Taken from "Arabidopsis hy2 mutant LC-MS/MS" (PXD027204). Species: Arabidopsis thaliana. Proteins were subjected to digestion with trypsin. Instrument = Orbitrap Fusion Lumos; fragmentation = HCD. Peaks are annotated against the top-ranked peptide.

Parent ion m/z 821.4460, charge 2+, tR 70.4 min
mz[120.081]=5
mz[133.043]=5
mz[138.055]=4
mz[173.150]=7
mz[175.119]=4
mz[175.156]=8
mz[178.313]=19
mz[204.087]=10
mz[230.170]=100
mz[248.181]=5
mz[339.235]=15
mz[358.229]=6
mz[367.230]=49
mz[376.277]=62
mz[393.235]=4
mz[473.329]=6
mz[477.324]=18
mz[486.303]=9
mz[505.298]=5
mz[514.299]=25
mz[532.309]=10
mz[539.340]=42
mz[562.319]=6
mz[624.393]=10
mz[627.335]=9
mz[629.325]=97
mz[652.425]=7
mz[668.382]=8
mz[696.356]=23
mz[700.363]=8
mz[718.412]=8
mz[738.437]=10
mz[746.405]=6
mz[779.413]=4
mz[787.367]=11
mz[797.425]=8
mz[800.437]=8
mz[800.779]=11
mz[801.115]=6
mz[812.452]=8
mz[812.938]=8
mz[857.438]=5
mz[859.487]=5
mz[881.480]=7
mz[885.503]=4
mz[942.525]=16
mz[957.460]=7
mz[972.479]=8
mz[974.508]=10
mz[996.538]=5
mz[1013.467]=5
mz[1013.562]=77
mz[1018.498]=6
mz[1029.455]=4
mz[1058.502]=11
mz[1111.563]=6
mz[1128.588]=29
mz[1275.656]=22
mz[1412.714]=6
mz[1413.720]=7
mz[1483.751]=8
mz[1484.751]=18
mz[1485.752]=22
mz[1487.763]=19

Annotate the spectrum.
y1 = 376.277 | y2 = 477.324 | y3 = 624.393 | y4 = 738.437 | y5 = 885.503 | y6 = 942.525 | y7 = 1013.562 | y8 = 1128.588 | y9 = 1275.656 | b1 = 367.230 | b2 = 514.299 | b3 = 629.325 | b4 = 700.363 | b7 = 1018.498 | y7-NH3 = 996.538 | y8-NH3 = 1111.563 | a1 = 339.235 | a2 = 486.303 | p-NH3++ = 812.938 | immonium F = 120.081 | tag ion = 230.170

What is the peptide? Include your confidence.
[TMT6plex]-HFN[Deamidated]AGFNFTK[TMT6plex], 0.99

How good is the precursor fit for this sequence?
Computed m/z 821.4431, giving +3.5 ppm error.

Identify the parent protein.
Mitochondrial outer membrane protein porin 3 (VDAC3, Q9SMX3), residues 157 to 166 (other genes whose proteins hold it: 3).

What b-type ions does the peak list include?
b1, b2, b3, b4 and b7.

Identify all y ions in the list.
y1, y2, y3, y4, y5, y6, y7, y8 and y9.